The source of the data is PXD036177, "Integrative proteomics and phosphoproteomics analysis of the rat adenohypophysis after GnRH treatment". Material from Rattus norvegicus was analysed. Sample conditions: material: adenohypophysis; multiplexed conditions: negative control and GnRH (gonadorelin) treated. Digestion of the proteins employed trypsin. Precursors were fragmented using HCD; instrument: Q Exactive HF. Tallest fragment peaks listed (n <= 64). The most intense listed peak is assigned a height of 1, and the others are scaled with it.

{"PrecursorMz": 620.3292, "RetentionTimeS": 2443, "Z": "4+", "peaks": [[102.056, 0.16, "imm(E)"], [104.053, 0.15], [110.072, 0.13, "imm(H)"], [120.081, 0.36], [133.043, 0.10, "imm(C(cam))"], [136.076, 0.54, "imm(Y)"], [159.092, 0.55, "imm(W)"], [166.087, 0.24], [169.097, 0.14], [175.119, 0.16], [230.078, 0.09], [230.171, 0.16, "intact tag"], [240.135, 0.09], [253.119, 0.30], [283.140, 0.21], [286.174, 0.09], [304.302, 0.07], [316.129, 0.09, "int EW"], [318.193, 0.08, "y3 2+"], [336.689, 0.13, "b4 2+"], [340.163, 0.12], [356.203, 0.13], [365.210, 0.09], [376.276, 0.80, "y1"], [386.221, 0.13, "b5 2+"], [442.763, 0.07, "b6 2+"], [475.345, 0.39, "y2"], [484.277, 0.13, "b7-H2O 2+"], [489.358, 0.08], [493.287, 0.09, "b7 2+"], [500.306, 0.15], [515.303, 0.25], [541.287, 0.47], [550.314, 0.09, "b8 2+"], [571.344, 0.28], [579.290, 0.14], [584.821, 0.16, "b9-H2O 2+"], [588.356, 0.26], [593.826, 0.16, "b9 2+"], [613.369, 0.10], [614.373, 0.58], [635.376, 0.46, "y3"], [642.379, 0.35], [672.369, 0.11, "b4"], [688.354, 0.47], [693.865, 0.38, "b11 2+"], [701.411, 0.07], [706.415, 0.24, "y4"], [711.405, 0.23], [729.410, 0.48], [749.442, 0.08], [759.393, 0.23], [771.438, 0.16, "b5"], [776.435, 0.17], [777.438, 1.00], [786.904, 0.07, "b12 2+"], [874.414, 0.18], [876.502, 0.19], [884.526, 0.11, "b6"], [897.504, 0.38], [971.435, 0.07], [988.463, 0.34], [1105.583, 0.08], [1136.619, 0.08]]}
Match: (tmt)-YHAAVLTNSAEWEAAC(cam)VK(tmt)
Reliability: confident, 99%
Runners-up: nothing close
Formula: C105[13C]8H174N26[15N]2O32S
Theoretical neutral mass: 2477.2779 Da
Precursor mass error: +4.0 ppm
Explained intensity: 38%
Bonds covered: 12 of 17
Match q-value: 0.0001
Taxon: Rattus norvegicus